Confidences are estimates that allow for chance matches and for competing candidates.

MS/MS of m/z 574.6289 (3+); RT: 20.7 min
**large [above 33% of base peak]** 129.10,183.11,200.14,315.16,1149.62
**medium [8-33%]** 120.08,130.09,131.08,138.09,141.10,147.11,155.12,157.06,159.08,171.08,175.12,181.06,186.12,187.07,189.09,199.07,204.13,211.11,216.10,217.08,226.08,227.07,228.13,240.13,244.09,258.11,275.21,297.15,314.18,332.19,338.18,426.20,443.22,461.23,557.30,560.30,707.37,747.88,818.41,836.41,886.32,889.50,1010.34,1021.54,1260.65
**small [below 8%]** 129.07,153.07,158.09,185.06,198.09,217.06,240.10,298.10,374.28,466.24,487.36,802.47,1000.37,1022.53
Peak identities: imm(F) = 120.08, y1-H2O = 129.10, y1-NH3 = 130.09, y1 = 147.11, y2-H2O = 186.12, internal-SE-CO = 189.09, internal-SE-H2O = 199.07, a2 = 200.14, y2 = 204.13, b2-NH3 = 211.11, internal-SE = 217.08, b2 = 228.13, internal-EQ-H2O = 240.10, internal-EQ = 258.11, b3-H2O = 297.15, y3-H2O = 314.18, b3 = 315.16, y3 = 332.19, b4-H2O = 426.20, y4-H2O = 443.22, y4 = 461.23, y5 = 560.30, y6 = 707.37, y13²⁺ = 747.88, y7-H2O = 818.41, y7 = 836.41, y9 = 1021.54, y10 = 1149.62, y11-H2O = 1260.65
Peptide: NLSEEKGKEFVEQGK
Match confidence: 0.99
Mods: none | Molecular formula: C74H120N20O27 | Theoretical neutral mass: 1720.8632 Da | Bond coverage: 11 of 14 | Taxon: Priestia megaterium | Measured neutral mass: 1720.865 Da | Residues the ladder does not order: N1-L2, G7-K8
Probably mixed in: NESAGESSASAEDIVKK/3 at m/z 574.61, with b2 = 244.09, y2 = 275.21, y3 = 374.28, y4 = 487.36, y7 = 802.47, y8 = 889.50

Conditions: The sample comes from Priestia megaterium NBRC 15308 = ATCC 14581. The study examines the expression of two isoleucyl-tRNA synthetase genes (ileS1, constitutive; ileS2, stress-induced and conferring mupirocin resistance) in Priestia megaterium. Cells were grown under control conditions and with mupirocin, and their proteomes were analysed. Sample conditions: strain: NBRC 15308 (ATCC 14581). Digested with trypsin. Data acquired on Q Exactive.